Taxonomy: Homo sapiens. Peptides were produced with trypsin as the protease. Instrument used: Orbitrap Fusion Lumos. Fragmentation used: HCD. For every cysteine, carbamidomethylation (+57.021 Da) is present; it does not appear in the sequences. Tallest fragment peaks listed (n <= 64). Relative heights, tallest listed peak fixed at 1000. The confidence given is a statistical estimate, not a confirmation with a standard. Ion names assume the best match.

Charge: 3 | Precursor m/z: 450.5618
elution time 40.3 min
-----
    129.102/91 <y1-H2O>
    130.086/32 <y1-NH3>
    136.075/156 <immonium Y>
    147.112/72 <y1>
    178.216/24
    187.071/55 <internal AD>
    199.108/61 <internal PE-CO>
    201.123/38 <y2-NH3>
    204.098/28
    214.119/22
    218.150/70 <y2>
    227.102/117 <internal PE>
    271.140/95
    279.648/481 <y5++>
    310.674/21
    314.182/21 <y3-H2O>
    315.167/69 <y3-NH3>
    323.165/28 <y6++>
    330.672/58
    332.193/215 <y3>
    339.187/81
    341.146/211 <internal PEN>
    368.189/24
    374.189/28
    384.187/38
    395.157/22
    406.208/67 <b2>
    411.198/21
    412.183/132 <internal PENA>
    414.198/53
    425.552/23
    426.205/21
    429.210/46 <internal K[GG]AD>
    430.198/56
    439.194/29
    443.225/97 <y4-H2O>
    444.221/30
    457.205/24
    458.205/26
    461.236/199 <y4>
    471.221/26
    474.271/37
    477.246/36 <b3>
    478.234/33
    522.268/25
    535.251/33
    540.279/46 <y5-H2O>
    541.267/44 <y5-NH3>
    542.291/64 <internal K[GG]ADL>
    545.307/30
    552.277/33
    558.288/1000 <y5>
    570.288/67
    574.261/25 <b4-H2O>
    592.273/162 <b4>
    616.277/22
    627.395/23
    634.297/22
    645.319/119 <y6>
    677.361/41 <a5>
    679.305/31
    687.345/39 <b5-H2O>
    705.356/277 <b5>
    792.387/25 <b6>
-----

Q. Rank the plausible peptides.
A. YK[GG]ADLSPENAK
Match probability: 99%
Close rivals: none

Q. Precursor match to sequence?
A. The mass error is +0.9 ppm, as the calculated m/z is 450.5614.

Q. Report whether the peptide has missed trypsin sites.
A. The peptide contains none.